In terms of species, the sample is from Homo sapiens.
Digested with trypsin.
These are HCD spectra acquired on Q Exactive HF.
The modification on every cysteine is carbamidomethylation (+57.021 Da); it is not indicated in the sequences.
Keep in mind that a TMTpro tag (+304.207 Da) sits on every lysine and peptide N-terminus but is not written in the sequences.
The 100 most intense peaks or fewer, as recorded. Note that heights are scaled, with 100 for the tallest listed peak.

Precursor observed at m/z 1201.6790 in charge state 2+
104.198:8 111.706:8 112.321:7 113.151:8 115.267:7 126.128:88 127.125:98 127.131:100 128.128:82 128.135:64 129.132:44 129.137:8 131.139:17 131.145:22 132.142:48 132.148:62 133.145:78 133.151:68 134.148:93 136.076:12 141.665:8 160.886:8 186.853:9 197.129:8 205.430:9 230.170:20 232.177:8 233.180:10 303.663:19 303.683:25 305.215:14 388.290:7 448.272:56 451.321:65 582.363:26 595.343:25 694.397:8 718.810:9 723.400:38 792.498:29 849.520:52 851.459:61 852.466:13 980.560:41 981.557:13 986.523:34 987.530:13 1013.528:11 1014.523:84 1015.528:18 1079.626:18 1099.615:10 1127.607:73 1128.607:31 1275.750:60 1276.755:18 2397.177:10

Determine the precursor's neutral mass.
The m/z less the proton mass (1.00728), all multiplied by 2, is 2401.343 Da.

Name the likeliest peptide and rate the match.
E[+14.0157]FQQYLPVVMGPLMK
Confidence: probable, 90%

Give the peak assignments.
y1+ 451.321 | y2+ 582.363 | y4+ 792.498 | y5+ 849.520 | y6+ 980.560 | y7+ 1079.626 | y9+ 1275.750 | b1+ 448.272 | b2+ 595.343 | b3+ 723.400 | b4+ 851.459 | b5+ 1014.523 | b6+ 1127.607 | a5+ 986.523 | a6+ 1099.615 | internal-PV 197.129 | Imm-Y 136.076 | whole tag 305.215 | reporter ion 126.128 | reporter ion 127.125 | reporter ion 127.131 | reporter ion 128.128 | reporter ion 128.135 | reporter ion 129.132 | reporter ion 129.137 | reporter ion 131.139 | reporter ion 131.145 | reporter ion 132.142 | reporter ion 132.148 | reporter ion 133.145 | reporter ion 133.151 | reporter ion 134.148 | b4+ 13C 852.466 | y6+ 13C 981.557 | a5+ 13C 987.530 | b5+ 13C 1015.528 | b6+ 13C 1128.607 | y9+ 13C 1276.755

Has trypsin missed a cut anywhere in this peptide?
None were missed.